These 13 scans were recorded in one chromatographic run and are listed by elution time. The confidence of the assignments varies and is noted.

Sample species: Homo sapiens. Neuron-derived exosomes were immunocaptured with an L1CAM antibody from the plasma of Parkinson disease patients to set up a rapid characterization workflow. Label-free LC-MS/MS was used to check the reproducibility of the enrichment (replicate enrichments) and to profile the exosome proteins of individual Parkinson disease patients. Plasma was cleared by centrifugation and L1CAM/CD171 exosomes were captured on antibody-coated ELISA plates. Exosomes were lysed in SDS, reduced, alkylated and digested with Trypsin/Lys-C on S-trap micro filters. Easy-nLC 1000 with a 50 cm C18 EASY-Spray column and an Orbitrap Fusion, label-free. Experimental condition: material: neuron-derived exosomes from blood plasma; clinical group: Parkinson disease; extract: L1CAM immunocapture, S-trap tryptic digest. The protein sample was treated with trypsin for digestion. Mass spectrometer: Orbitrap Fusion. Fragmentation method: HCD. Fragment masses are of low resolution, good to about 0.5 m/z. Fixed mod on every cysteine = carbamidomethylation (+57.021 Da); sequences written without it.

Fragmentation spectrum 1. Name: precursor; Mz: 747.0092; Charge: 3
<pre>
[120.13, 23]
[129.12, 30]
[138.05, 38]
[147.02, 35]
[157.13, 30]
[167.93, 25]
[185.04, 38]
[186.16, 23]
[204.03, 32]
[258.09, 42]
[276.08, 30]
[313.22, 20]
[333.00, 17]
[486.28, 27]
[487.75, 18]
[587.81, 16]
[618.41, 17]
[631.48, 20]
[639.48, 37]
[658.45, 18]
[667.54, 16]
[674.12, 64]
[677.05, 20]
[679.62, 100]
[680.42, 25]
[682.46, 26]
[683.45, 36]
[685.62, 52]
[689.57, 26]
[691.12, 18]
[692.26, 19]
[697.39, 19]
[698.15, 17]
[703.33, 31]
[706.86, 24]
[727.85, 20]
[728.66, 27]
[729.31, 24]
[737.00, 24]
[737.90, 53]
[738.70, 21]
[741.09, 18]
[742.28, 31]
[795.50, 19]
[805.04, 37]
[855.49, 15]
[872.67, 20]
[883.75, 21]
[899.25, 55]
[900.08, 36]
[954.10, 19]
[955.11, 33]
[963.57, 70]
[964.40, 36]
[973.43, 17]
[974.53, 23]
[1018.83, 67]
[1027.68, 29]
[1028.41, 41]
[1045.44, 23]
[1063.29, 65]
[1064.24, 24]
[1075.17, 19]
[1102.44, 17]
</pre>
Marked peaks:
147.02  y1+ +K
276.08  y2+ +E
631.48  y5+ +QLN
674.12  y11++
805.04  y13++ +M[Oxidation]D
855.49  y14++ +T
899.25  y15++ +S
963.57  y16++ +E
1027.68  y17++ +Q
685.62  y17+++
1063.29  y18++ +A
185.04  b2+ +LA
313.22  b3+ +Q
129.12  y1-H2O+
486.28  y4-NH3+
157.13  a2+
Suggested sequence: LAQESTM[Oxidation]DTENDKQQLNEK with an M+1 precursor (likely); LAQESTM[Oxidation]DTEN[Deamidated]DKQQLNEK (unlikely)

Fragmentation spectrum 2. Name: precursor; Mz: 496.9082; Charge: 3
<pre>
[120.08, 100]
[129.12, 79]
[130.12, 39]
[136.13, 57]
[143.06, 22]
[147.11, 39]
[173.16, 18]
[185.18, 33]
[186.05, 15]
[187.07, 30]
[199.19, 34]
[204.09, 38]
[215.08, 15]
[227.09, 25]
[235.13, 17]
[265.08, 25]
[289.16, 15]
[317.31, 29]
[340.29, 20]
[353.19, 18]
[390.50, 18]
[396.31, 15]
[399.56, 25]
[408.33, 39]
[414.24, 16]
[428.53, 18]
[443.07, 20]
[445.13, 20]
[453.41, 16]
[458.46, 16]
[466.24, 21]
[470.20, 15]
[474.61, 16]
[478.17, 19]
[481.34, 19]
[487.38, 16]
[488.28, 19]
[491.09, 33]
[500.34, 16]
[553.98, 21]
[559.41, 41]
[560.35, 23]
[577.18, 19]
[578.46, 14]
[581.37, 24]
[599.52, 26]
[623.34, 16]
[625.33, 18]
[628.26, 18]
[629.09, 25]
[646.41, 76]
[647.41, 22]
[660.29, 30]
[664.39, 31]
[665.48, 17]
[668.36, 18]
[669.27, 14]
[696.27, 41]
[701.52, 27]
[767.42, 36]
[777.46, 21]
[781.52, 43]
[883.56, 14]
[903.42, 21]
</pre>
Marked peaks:
147.11  y1+ +K
204.09  y2+ +G
317.31  y3+ +I
445.13  y4+ +Q
559.41  y5+ +N
646.41  y6+ +S
701.52  y12++
353.19  b3+ +SQH
466.24  b4+ +L
581.37  b5+ +D
696.27  b6+ +N[Deamidated]
129.12  y1-H2O+
491.09  precursor-H2O+++
120.08  imm(F)
647.41  y6+ isotope
Suggested sequence: SQHLDN[Deamidated]FSNQIGK (confident)

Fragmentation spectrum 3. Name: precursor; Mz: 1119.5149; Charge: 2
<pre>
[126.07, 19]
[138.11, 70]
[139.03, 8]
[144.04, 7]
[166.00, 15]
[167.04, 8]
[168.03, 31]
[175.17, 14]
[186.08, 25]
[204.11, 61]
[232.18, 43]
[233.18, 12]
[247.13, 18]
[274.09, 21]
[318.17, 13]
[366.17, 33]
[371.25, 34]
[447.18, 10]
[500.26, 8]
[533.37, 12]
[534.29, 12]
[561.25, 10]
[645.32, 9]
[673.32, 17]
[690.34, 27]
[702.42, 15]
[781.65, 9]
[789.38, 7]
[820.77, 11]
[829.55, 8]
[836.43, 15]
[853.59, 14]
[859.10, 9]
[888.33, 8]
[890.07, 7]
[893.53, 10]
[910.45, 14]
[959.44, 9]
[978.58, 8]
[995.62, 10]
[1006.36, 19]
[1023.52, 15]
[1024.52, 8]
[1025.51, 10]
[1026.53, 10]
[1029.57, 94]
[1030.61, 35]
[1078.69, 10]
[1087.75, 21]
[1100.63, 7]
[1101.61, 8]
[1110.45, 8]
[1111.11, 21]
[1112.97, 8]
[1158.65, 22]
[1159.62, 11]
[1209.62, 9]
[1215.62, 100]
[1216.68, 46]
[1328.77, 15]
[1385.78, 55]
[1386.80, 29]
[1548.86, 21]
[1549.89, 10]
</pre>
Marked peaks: nothing assigned
Suggested sequence: no peptide assigned

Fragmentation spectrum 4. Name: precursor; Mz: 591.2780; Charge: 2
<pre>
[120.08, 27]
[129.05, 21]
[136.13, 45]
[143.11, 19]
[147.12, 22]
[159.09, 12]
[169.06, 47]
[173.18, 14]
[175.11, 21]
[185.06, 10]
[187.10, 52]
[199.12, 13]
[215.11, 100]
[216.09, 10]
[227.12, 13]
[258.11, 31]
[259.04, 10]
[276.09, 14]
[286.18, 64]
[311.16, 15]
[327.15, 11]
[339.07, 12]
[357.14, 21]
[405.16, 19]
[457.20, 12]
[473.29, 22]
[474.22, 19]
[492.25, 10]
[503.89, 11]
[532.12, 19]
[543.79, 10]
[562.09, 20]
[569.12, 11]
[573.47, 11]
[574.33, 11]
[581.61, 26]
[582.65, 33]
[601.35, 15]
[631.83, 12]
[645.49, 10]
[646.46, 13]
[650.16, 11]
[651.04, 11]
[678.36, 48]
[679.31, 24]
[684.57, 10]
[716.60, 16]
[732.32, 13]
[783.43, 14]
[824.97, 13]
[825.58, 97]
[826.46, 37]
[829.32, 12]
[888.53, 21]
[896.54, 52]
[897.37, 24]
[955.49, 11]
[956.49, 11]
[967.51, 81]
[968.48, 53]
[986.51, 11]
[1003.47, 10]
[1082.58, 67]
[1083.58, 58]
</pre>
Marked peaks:
147.12  y1+ +K
276.09  y2+ +E
405.16  y3+ +E
678.36  y5+ +SW
825.58  y6+ +F
896.54  y7+ +A
967.51  y8+ +A
1082.58  y9+ +D
215.11  b2+ +VD
286.18  b3+ +A
357.14  b4+ +A
888.53  b8-H2O+
187.10  a2+
258.11  a3+
582.65  precursor-H2O++
120.08  imm(F)
159.09  imm(W)
679.31  y5+ isotope
826.46  y6+ isotope
897.37  y7+ isotope
968.48  y8+ isotope
Suggested sequence: VDAAFSWEEK (confident)

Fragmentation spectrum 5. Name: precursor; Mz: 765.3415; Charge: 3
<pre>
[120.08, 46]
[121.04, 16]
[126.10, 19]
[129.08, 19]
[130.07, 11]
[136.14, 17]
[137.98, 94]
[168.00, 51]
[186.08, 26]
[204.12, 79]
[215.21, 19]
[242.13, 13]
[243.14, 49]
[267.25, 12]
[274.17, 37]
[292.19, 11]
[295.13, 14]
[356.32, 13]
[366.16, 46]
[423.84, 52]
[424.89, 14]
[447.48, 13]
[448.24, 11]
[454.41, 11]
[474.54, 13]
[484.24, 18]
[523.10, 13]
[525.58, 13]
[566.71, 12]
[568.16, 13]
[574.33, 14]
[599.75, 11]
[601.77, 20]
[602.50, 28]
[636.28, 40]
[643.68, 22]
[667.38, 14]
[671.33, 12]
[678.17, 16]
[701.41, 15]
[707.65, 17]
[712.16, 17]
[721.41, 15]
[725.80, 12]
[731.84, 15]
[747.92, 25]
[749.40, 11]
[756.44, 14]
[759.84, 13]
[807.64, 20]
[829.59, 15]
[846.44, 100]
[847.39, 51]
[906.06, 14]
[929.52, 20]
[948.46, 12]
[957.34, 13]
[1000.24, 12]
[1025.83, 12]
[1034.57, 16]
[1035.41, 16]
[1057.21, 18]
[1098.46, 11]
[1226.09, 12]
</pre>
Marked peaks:
204.12  y2+ +GK
448.24  y4+ +EN[Deamidated]
636.28  y6+ +GM
749.40  y7+ +L
846.44  y8+ +P
423.84  y8++
1034.57  y10+ +ST
906.06  y17++
243.14  b2+ +LE
356.32  b3+ +L
484.24  b4+ +Q
701.41  b6+ +GC
929.52  b8+ +EV
129.08  y1-H2O+
215.21  a2+
847.39  y8+ isotope
Suggested sequence: LELQGCEVNGCSTPLGMEN[Deamidated]GK (confident)

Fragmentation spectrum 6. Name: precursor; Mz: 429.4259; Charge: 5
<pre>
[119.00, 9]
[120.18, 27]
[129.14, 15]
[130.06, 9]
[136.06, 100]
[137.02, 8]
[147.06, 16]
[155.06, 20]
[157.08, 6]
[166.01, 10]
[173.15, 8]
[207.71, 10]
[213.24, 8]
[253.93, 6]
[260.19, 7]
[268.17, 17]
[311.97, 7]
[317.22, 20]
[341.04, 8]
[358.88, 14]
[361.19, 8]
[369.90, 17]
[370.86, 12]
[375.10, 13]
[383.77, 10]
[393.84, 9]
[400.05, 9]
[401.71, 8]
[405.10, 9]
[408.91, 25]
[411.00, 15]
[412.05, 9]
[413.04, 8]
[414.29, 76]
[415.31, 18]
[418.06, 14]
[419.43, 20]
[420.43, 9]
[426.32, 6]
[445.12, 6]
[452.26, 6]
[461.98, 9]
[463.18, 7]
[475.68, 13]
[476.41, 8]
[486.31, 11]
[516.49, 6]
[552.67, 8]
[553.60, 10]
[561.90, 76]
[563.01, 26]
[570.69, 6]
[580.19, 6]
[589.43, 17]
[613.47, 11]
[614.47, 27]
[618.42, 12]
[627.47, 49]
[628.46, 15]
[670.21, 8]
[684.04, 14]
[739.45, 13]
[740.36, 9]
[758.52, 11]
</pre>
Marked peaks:
147.06  y1+ +K
260.19  y2+ +L
317.22  y3+ +G
414.29  y4+ +P
614.47  y6+ +SL
383.77  b6++
419.43  b7++ +A
561.90  b10++ +IN[Deamidated]G
627.47  b11++ +M
684.04  b12++ +I
129.14  y1-H2O+
120.18  imm(F)
136.06  imm(Y)
415.31  y4+ isotope
Suggested sequence: KSHEFHAIN[Deamidated]GMIYSLPGLK (probable)

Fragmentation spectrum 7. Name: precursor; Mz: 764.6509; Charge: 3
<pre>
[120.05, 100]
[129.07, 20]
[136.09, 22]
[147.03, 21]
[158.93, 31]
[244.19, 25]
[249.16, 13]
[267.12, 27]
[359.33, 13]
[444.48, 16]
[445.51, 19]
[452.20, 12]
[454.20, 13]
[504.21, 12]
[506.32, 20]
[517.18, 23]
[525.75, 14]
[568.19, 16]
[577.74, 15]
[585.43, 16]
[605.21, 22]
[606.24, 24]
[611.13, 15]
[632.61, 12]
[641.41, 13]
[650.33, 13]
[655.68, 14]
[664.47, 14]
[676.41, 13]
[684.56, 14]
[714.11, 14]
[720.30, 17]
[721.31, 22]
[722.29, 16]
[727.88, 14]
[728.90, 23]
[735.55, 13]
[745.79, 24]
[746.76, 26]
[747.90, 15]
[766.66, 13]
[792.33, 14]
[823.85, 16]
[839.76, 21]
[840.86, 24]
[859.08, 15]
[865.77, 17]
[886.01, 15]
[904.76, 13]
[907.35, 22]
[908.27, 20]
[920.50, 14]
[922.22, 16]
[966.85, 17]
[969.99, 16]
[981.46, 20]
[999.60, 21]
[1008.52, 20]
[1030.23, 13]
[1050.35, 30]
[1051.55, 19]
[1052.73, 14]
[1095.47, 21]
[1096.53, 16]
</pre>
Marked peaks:
147.03  y1+ +K
606.24  y5+
721.31  y6+ +D
907.35  y7+ +W
454.20  y7++
1008.52  y8+ +T
1095.47  y9+ +S
999.60  y17++
1050.35  b9+
525.75  b9++
129.07  y1-H2O+
267.12  a2+
120.05  imm(F)
158.93  imm(W)
1096.53  y9+ isotope
Suggested sequence: FFTSHNGMQFSTWDNDN[Deamidated]DK (possible); FFTSHNGMQFSTWDN[Deamidated]DNDK (possible)

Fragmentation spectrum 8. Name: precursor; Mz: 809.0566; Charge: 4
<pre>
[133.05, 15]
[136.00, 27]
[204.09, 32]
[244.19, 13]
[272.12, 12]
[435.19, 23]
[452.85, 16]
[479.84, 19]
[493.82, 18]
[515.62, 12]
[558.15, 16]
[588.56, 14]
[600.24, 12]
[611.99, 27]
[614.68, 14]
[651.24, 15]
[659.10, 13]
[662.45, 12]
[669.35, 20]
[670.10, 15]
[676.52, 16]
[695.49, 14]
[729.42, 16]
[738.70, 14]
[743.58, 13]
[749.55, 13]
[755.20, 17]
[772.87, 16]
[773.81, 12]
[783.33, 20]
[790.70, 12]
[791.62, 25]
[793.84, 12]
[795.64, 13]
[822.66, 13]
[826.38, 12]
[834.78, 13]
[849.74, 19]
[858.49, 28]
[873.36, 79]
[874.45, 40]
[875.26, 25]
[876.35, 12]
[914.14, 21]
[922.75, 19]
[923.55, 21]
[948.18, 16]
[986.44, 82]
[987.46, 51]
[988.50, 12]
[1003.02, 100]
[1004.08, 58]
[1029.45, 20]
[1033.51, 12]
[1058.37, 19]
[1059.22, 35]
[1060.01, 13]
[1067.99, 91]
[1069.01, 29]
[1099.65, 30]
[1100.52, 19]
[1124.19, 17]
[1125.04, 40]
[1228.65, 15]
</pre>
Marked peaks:
204.09  y2+ +GK
1029.45  y9+
729.42  y12++ +CMH
793.84  y13++ +E
858.49  y14++ +E
922.75  y15++ +E
1003.02  y16++ +C
1124.19  y18++ +LE
435.19  b3+ +RYD
873.36  b6+ +YCD
986.44  b7+ +I
493.82  b7++
1099.65  b8+ +L
1228.65  b9+ +E
136.00  imm(Y)
874.45  b6+ isotope
987.46  b7+ isotope
1100.52  b8+ isotope
Suggested sequence: RYDYCDILECEEECMHCSGENYDGK with an M+1 precursor (probable)

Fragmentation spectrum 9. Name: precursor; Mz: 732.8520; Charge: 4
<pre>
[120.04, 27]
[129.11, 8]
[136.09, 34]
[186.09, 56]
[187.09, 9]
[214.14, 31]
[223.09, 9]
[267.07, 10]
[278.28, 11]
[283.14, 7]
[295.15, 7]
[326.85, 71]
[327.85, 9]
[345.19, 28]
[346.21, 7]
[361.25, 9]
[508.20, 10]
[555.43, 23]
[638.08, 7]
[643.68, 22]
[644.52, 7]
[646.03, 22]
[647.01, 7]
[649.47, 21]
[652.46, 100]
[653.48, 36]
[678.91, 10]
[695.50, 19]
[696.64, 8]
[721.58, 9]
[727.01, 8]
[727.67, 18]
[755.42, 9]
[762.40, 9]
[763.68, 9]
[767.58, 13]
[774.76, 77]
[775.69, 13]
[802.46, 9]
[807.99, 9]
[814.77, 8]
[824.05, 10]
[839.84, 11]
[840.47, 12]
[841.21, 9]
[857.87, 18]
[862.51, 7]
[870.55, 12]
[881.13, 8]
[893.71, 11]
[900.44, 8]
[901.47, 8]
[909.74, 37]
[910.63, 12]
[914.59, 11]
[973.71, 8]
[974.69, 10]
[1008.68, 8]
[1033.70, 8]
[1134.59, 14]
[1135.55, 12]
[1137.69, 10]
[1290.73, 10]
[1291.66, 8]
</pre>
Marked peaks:
555.43  y5+
278.28  y5++
652.46  y6+ +P
326.85  y6++
767.58  y7+ +D
914.59  y8+ +F
814.77  y14++
857.87  y15++ +S
893.71  y16++ +A
1137.69  y21++
807.99  y22+++ +F
862.51  y23+++ +Y
214.14  b2+ +NV
508.20  b4+ +MY
186.09  a2+
345.19  b3+ or y3+
120.04  imm(F)
136.09  imm(Y)
653.48  y6+ isotope
Suggested sequence: NVMYFN[Deamidated]GNSDASTIKENQFDPPIVAR (likely); NVMYFNGN[Deamidated]SDASTIKENQFDPPIVAR (unlikely)

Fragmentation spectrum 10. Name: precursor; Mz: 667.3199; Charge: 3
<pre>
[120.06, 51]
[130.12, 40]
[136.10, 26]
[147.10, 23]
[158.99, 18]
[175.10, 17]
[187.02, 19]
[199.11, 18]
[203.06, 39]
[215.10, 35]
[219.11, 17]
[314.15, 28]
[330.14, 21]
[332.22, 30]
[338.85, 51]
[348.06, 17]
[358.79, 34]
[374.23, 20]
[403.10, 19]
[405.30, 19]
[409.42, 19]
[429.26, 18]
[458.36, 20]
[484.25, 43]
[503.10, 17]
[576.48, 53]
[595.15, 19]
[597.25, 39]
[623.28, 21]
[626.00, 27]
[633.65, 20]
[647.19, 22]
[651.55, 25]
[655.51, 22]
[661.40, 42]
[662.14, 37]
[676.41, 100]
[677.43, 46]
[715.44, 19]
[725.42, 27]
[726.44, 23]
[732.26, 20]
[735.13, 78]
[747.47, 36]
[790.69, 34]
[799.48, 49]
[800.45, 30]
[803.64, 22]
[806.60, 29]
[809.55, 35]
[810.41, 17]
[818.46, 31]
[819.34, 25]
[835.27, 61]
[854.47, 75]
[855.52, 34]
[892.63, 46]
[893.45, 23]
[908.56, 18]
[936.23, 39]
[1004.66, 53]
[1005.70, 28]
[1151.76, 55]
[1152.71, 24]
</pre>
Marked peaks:
175.10  y1+ +R
806.60  y7+
747.47  y13++
484.25  b8++
597.25  b10++ +PE
662.14  b11++ +E
735.13  b12++ +M[Oxidation]
799.48  b13++ +Q
219.11  b2-H2O+
332.22  b3-H2O+
Suggested sequence: HVIRMDQSPEEM[Oxidation]QGAVR with an M+1 precursor (unlikely); SVCFSPEGLYLATVADDR (unlikely)

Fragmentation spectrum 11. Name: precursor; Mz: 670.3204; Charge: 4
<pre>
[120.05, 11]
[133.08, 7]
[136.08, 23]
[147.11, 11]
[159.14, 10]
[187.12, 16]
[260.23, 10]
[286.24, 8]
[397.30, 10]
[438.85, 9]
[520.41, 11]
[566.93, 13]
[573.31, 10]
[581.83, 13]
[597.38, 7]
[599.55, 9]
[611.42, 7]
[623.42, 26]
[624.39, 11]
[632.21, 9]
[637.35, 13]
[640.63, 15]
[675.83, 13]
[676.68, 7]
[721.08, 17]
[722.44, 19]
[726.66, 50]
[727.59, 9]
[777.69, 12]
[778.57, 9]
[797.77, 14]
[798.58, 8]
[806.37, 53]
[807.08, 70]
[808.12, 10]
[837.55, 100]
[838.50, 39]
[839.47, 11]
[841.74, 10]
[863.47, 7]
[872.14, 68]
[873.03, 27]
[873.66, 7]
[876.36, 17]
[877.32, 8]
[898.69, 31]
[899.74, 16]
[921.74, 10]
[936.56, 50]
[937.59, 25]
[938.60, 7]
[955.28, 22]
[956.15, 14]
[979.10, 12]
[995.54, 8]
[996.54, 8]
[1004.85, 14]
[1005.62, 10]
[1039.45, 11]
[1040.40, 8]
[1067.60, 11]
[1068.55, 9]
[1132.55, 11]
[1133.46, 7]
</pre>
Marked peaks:
147.11  y1+ +K
260.23  y2+ +L
637.35  y5+ +ETF
995.54  y8+ +DNE
1132.55  y9+ +H
566.93  y9++
640.63  y10++ +F
675.83  y11++ +A
726.66  y12++ +T
806.37  y13++ +C
872.14  y14++ +M
581.83  y14+++
921.74  y15++ +V
979.10  y16++ +D
397.30  b3+ +[Formyl]-LVR
623.42  b5+ +PE
722.44  b6+ +V
837.55  b7+ +D
936.56  b8+ +V
1067.60  b9+ +M
120.05  imm(F)
624.39  b5+ isotope
838.50  b7+ isotope
937.59  b8+ isotope
1068.55  b9+ isotope
1133.46  y9+ isotope
Suggested sequence: [Formyl]-LVRPEVDVMCTAFHDNEETFLK (likely)

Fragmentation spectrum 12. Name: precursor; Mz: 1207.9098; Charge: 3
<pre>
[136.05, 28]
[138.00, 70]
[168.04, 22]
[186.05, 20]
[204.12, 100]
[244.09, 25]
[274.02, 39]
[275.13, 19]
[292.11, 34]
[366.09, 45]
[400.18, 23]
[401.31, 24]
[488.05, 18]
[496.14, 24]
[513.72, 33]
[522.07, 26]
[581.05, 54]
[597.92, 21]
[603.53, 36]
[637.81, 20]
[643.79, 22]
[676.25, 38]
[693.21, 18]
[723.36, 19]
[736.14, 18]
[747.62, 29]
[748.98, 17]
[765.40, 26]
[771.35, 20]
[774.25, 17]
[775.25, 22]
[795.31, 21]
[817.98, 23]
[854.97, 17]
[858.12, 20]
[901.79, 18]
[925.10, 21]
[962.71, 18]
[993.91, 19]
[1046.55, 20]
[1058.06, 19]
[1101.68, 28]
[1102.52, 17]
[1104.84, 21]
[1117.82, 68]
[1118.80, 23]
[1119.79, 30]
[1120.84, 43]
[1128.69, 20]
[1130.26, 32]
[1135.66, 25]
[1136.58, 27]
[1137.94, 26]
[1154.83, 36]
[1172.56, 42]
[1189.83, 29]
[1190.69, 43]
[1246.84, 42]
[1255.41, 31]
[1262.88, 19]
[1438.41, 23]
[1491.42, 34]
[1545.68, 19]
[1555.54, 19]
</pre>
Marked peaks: nothing assigned
Suggested sequence: none found

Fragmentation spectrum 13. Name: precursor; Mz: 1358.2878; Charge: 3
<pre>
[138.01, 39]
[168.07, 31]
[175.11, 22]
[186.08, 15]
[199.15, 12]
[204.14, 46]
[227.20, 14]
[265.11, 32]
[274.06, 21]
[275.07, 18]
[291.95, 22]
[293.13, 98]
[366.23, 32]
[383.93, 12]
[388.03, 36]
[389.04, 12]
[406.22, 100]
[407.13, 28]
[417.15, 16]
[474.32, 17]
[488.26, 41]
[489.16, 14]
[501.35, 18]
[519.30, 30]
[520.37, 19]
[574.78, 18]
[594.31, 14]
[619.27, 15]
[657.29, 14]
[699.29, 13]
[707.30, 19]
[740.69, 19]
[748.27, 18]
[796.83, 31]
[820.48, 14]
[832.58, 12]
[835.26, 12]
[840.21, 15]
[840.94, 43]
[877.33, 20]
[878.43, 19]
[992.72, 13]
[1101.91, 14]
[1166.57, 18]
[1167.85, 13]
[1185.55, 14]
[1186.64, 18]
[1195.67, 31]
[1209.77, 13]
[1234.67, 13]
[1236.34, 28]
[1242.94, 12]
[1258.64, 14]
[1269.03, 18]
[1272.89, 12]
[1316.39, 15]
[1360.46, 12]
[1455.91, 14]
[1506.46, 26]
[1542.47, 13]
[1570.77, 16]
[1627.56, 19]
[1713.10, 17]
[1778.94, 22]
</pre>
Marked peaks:
175.11  y1+ +R
488.26  y4+ +PSE
619.27  y5+ +M
748.27  y6+ +E
877.33  y7+ +E
1166.57  y19++
840.21  y21+++ +EG
1316.39  y22++ +L
1627.56  y28++
1185.55  y31+++ +MGL
293.13  b2+ +EY
406.22  b3+ +L
519.30  b4+ +I
707.30  b6+ +MG
820.48  b7+ +L
1542.47  b27++
501.35  b4-H2O+
265.11  a2+
407.13  b3+ isotope
489.16  y4+ isotope
Suggested sequence: EYLIMGLDGATYDLEGHPQYLLDSN[Deamidated]SWIEEMPSER (possible); EYLIMGLDGATYDLEGHPQ[Deamidated]YLLDSNSWIEEMPSER (unlikely)